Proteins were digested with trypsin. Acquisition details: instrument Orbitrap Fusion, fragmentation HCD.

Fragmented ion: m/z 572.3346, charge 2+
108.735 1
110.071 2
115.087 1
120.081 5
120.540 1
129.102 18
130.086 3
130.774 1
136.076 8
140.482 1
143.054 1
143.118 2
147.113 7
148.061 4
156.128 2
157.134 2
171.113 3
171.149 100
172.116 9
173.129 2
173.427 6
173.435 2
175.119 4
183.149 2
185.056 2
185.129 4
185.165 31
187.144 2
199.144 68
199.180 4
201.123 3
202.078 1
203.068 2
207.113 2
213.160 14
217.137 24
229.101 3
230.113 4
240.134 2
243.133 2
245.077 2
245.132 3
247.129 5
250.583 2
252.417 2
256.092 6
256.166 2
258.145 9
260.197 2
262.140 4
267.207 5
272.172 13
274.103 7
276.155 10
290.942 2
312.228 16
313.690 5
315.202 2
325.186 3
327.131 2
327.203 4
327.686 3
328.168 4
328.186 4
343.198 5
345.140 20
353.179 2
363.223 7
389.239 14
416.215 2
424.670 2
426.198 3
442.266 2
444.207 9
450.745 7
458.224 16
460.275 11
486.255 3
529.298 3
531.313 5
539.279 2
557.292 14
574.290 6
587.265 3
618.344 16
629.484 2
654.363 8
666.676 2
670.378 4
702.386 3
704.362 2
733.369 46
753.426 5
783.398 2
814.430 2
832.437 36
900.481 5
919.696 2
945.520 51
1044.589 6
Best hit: VVLVDSAAIEK (confidence 99%)
PTMs: none
Molecular formula: C51H90N12O17
Cleavages seen: 10 of 10
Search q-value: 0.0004
Observed mass: 1142.655 Da
Stretches of unproven order: none
Assigned peaks:
129.102,y1-H2O
130.086,y1-NH3
147.113,y1
157.134,AI-CO internal
171.149,a2
185.056,DS-H2O internal
185.129,AI internal
185.165,VL-CO internal
199.144,b2
203.068,DS internal
213.160,VL internal
230.113,SAA internal
243.133,IE internal
256.092,DSA-H2O internal
256.166,AAI internal
258.145,y2-H2O
274.103,DSA internal
276.155,y2
312.228,b3
328.186,LVD internal
343.198,SAAI internal
345.140,DSAA internal
389.239,y3
442.266,y4-H2O
460.275,y4
531.313,y5
618.344,y6
733.369,y7
814.430,y8-H2O
832.437,y8
945.520,y9
1044.589,y10